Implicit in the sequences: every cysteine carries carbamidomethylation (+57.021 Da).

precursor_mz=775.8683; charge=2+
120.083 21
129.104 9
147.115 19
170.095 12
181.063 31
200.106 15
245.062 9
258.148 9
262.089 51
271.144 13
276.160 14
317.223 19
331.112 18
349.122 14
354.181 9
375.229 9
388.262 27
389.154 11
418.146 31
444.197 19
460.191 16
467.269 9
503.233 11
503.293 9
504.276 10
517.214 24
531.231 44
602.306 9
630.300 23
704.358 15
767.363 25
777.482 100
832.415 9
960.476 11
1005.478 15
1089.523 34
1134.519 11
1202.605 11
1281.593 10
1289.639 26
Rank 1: NM[+15.9949]SIEQQAEEVEK
Confidence: high, 99%
Elemental formula: C62H103N17O27S
Monoisotopic mass: 1549.6930 Da
Intensity explained: 37%
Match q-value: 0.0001
Source protein: Inosine-5'-monophosphate dehydrogenase (guaB, A0A1D2KFH5)
Organism: Brochothrix thermosphacta
Observed mass: 1549.722 Da
Order not shown by the fragments: N1-M2, A8-E9
What each peak is:
262.089,b2
1089.523,y9
1289.639,y11
147.115,y1
444.197,b4-H2O
331.112,b3-H2O
704.358,y6
276.160,y2
349.122,b3
1202.605,y10
960.476,y8
504.276,y4
245.062,b2-NH3
129.104,y1-H2O
375.229,y3
258.148,y2-H2O
832.415,y7

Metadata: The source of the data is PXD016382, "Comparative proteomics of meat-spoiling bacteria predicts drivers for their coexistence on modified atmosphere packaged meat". Experimental condition: material: bacterial cells; medium: meat simulation medium; time: exponential growth phase. Proteins were digested with trypsin. Spectra were recorded on Q Exactive HF-X using HCD fragmentation.